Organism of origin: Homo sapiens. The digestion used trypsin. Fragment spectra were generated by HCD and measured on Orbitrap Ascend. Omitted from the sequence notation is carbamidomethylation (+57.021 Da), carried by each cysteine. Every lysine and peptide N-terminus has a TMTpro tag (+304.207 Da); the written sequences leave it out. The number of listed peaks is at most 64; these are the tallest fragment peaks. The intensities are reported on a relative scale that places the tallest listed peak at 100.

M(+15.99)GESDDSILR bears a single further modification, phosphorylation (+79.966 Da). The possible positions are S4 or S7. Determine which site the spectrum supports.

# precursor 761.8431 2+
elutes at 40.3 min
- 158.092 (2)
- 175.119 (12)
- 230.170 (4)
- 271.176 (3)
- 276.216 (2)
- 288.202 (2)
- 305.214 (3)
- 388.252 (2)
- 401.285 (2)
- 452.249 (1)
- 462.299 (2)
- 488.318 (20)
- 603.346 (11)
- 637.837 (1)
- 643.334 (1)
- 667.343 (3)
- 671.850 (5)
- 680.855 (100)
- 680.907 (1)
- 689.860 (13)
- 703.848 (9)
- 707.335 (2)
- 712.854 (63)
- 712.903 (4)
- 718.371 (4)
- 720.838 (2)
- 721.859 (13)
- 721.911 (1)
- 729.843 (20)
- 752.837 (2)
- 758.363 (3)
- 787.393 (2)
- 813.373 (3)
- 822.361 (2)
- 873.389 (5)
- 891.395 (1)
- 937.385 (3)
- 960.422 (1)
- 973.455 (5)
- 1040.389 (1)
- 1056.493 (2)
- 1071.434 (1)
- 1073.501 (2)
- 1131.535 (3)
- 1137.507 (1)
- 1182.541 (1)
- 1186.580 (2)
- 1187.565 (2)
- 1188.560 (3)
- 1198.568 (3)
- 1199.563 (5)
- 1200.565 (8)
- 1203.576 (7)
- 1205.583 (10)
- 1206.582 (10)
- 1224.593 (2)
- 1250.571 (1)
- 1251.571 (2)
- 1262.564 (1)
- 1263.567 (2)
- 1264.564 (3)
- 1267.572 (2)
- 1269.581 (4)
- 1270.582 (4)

Supporting ion data: y4 at 488.318, y5 at 603.346 and y6 at 718.371. Fit: S4, not S7. Site = S4; peptide = M(+15.99)GES(+79.97)DDSILR.

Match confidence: near certain
Explained peaks:
158.092 → y1-NH3
175.119 → y1
271.176 → y2-NH3
288.202 → y2
305.214 → intact tag
401.285 → y3
452.249 → b1
488.318 → y4
603.346 → y5
707.335 → b4-H3PO4
712.854 → precursor-H3PO4 2+
718.371 → y6
729.843 → precursor-CH4SO 2+
752.837 → precursor-H2O 2+
787.393 → y7-H3PO4
822.361 → b5-H3PO4
937.385 → b6-H3PO4
973.455 → y9-H3PO4
1071.434 → y9
1137.507 → b8-H3PO4